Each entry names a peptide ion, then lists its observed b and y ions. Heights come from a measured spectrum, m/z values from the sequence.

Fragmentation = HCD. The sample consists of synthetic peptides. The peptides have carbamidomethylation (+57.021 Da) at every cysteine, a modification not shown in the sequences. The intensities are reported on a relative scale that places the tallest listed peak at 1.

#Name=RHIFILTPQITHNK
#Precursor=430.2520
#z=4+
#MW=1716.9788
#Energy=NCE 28
#m/e Height Annotation
1051.59 0.036 y9
938.51 0.132 y8
881.54 0.323 b7
837.46 0.496 y7
780.49 0.316 b6
740.40 0.101 y6
667.40 0.708 b5
612.35 0.609 y5
582.84 0.099 y10^2+
554.32 0.872 b4
553.83 0.033 b9^2+
526.30 0.179 y9^2+
499.26 0.790 y4
489.80 0.091 b8^2+
469.76 0.356 y8^2+
441.27 0.495 b7^2+
419.23 1.000 y7^2+
407.25 0.684 b3
407.25 0.684 b10^3+
398.21 0.316 y3
390.75 0.393 b6^2+
334.21 0.390 b5^2+
306.68 0.023 y5^2+
294.17 0.591 b2
277.66 0.372 b4^2+
261.16 0.391 y2
250.13 0.036 y4^2+
204.13 0.133 b3^2+
199.61 0.022 y3^2+
147.59 0.032 b2^2+
147.11 0.200 y1
131.08 0.167 y2^2+

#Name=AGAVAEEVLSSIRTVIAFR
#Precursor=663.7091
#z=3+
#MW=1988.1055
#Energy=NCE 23
#m/e Height Annotation
931.03 0.032 y17^2+
895.51 0.178 y16^2+
845.98 1.000 y15^2+
840.45 0.053 b9
810.46 0.410 y14^2+
745.94 0.208 y13^2+
727.36 0.014 b8
681.42 0.121 y12^2+
642.35 0.049 b13^2+
631.88 0.108 y11^2+
628.29 0.042 b7
575.34 0.134 y10^2+
531.82 0.114 y9^2+
506.31 0.018 y4
499.25 0.048 b6
488.31 0.045 y8^2+
431.77 0.083 y7^2+
393.22 0.009 y3
370.21 0.097 b5
299.17 0.212 b4
200.10 0.145 b3
175.12 0.019 y1
129.07 0.011 b2

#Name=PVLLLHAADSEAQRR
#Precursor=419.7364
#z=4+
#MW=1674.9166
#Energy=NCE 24
#m/e Height Annotation
930.54 0.003 b9
746.39 0.006 y6
740.40 0.021 y13^2+
683.86 0.149 y12^2+
673.44 0.007 b6
627.32 0.269 y11^2+
573.81 0.014 b11^2+
570.78 0.313 y10^2+
536.38 0.070 b5
526.96 0.395 y14^3+
509.29 0.025 b10^2+
502.25 0.674 y9^2+
501.28 0.009 b14^3+
493.94 1.000 y13^3+
466.73 0.243 y8^2+
465.77 0.039 b9^2+
456.24 0.171 y12^3+
431.21 0.048 y7^2+
423.30 0.106 b4
418.55 0.201 y11^3+
408.26 0.010 b8^2+
380.86 0.234 y10^3+
373.70 0.192 y6^2+
372.74 0.055 b7^2+
337.22 0.176 b6^2+
310.21 0.065 b3
265.66 0.094 y4^2+
197.13 0.165 b2
175.12 0.025 y1

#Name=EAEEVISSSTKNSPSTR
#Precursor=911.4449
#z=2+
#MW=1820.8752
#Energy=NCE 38
#m/e Height Annotation
1492.76 0.064 y14
1363.72 0.199 y13
1264.65 0.692 y12
1151.57 1.000 y11
1064.53 0.358 y10
977.50 0.215 y9
890.47 0.144 y8
789.42 0.128 y7
682.36 0.027 y13^2+
661.33 0.170 y6
632.83 0.056 y12^2+
576.29 0.066 y11^2+
558.24 0.095 b5
547.28 0.147 y5
532.77 0.017 y10^2+
489.25 0.020 y9^2+
460.25 0.197 y4
459.17 0.247 b4
330.13 0.334 b3
276.17 0.033 y2
201.09 0.259 b2
175.12 0.106 y1

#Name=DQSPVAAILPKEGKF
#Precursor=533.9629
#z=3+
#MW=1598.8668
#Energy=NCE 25
#m/e Height Annotation
1172.70 0.007 y11
1073.64 0.060 y10
1002.60 0.047 y9
931.56 0.061 y8
818.48 0.091 y7
782.40 0.017 b8
717.90 0.006 b14^2+
705.39 0.222 y6
678.90 1.000 y13^2+
669.32 0.018 b7
635.38 0.891 y12^2+
608.34 0.008 y5
586.86 0.048 y11^2+
537.32 0.109 y10^2+
501.80 0.060 y9^2+
480.25 0.008 y4
466.28 0.015 y8^2+
409.74 0.027 y7^2+
353.20 0.034 y6^2+
351.20 0.026 y3
331.12 0.199 b3
294.18 0.007 y2
244.09 0.640 b2
166.09 0.061 y1

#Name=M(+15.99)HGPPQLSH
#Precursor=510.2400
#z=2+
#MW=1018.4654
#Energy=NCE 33
#m/e Height Annotation
872.44 0.058 y8
864.40 0.068 b8
777.37 0.080 b7
735.38 0.658 y7
678.36 0.459 y6
664.29 0.108 b6
581.30 0.185 y5
436.72 0.185 y8^2+
356.19 0.143 y3
342.12 0.211 b3
285.10 0.545 b2
243.11 0.440 y2
156.08 1.000 y1